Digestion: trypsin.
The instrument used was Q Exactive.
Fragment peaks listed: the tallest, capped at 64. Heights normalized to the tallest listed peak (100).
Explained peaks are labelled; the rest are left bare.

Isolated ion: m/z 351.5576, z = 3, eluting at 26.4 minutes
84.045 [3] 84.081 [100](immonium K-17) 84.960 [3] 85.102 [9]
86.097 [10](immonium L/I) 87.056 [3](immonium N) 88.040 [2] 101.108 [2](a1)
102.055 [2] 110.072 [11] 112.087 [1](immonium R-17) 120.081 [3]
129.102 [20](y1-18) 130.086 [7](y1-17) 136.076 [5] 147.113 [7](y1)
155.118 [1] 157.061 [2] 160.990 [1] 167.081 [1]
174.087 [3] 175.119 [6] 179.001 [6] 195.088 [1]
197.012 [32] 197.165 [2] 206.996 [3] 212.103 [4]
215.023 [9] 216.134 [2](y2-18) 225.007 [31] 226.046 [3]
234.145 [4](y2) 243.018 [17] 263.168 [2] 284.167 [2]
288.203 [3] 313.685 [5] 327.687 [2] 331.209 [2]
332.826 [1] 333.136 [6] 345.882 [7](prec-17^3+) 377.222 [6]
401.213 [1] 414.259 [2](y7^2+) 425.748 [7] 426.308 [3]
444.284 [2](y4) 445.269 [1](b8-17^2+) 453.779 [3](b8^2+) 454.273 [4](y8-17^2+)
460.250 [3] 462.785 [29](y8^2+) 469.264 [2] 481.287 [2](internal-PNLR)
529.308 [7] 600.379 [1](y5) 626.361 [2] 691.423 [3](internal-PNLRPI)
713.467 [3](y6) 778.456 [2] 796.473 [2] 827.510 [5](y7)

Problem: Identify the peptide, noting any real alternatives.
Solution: KPNLRPISK 99%

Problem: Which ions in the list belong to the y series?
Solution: y1, y2, y4, y5, y6, y7 and y8.

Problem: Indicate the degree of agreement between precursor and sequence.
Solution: Compared with the calculated m/z (351.5573), the error amounts to +0.7 ppm.

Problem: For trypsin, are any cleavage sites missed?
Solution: None present.

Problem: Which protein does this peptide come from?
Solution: SH3 and PX domain-containing protein 2B (SH3PXD2B, A1X283, Homo sapiens), residues 609 to 617.